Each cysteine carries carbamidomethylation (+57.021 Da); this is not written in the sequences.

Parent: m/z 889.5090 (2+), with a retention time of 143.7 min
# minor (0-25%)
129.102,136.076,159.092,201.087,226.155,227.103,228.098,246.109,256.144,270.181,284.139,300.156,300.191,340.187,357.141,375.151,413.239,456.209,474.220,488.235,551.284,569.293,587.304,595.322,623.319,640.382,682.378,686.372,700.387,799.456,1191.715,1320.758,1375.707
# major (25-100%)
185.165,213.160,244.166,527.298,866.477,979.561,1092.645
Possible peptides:
#1 LVSSAEVLLPELPWPK, almost certain, 99%
PTMs: none
Explained intensity: 87%
Bond coverage: 10 of 15
Species: Dicentrarchus labrax
Order not fixed by the main ion series: L1-V2, S4-A5, P10-E11, P13-W14, P15-K16
Fragment matches:
866.477: y7
527.298: y4
244.166: y2
979.561: y8
1092.645: y9
185.165: a2
213.160: b2
587.304: b6
1191.715: y10
640.382: y5
340.187: int LPE
159.092: Imm-W
284.139: int PW
569.293: b6-H2O
1320.758: y11
623.319: int PELPW
375.151: int SSAE
686.372: b7
228.098: int SSA-H2O
227.103: int PE
129.102: y1-H2O
226.155: y2-H2O
799.456: b8
300.156: int AEV
256.144: int PW-CO
201.087: int AE
413.239: int AEVL
246.109: int SSA
300.191: b3

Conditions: organism=Dicentrarchus labrax. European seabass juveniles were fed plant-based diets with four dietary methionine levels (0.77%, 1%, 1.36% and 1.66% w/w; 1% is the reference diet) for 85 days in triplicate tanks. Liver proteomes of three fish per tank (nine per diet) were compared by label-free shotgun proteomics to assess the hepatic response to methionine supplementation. Sample conditions: material: liver; time: 85 days of feeding. For digestion, trypsin was used. Analysis was carried out on Q Exactive.